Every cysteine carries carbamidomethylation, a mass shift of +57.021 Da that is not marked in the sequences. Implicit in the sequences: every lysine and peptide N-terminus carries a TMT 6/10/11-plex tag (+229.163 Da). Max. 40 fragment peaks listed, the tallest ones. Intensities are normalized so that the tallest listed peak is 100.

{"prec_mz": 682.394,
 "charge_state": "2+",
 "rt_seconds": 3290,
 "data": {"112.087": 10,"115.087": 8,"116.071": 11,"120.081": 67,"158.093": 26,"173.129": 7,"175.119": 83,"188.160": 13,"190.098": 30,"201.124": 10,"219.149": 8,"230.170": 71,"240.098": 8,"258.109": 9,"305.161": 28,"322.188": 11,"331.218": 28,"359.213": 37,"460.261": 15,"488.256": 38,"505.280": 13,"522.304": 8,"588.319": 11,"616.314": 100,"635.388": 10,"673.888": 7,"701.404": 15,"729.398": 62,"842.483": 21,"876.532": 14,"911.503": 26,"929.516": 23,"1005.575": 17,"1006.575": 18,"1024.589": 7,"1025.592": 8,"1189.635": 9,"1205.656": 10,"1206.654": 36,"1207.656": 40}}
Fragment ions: 112.087 [imm R-NH3], 120.081 [imm F], 158.093 [y1-NH3], 173.129 [int(IS-CO)], 175.119 [y1], 201.124 [int(IS)], 230.170 [whole tag], 240.098 [int(EQ-H2O)], 258.109 [int(EQ)], 305.161 [y2-NH3], 322.188 [y2], 331.218 [a1], 359.213 [b1], 460.261 [a2], 488.256 [b2], 505.280 [y4-NH3], 522.304 [y4], 588.319 [a3], 616.314 [b3], 635.388 [y5], 701.404 [a4], 729.398 [b4], 842.483 [b5], 876.532 [y7], 911.503 [b6-H2O], 929.516 [b6], 1005.575 [y8], 1006.575 [y8 isotope], 1024.589 [b7-H2O], 1025.592 [b7-H2O isotope]
Plausible peptides:
1) EEQIISLFR	confident, 99%
Modified residues: only the fixed ones
Formula: C59[13C]4H103N14[15N]O18
Monoisotopic mass: 1362.7710 Da
Organism: Mus musculus
Precursor neutral mass: 1362.773 Da

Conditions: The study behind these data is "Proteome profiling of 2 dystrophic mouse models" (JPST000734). Sample source (organism): Mus musculus. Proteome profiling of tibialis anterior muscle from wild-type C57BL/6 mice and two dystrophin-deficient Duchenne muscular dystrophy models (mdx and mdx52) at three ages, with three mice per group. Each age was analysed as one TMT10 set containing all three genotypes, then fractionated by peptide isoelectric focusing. Sample details: strain: C57BL/6 background; material: tibialis anterior muscle; health: mixed: healthy and Duchenne muscular dystrophy models; time: 16 weeks of age; multiplexed genotypes: wild type, mdx, mdx52 (3 mice each); fraction: IEF fraction 43. The protease here was trypsin. Measured on Q Exactive (HCD).